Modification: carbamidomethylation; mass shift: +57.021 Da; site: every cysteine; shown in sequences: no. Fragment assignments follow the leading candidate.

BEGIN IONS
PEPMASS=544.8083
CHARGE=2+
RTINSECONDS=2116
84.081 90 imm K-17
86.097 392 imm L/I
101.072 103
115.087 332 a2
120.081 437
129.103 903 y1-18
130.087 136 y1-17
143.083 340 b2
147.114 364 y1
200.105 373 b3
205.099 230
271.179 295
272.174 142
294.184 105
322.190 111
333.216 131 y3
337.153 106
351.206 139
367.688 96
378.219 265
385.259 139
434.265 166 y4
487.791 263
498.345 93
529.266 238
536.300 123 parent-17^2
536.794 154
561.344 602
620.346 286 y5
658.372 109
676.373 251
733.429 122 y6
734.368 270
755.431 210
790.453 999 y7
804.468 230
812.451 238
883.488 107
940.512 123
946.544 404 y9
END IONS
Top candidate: AAGVGLWTSVK
Certainty: 0.99
Chemical formula: C50H81N13O14; Precursor mass error: -0.5 ppm; Explained intensity: 51%; Cleavages seen: 8 of 10

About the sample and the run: This sample is of Prevotella intermedia ATCC 25611 = DSM 20706 origin. The sample: strain: ATCC 25611. Digested with trypsin. Acquisition was done on Orbitrap Fusion Lumos.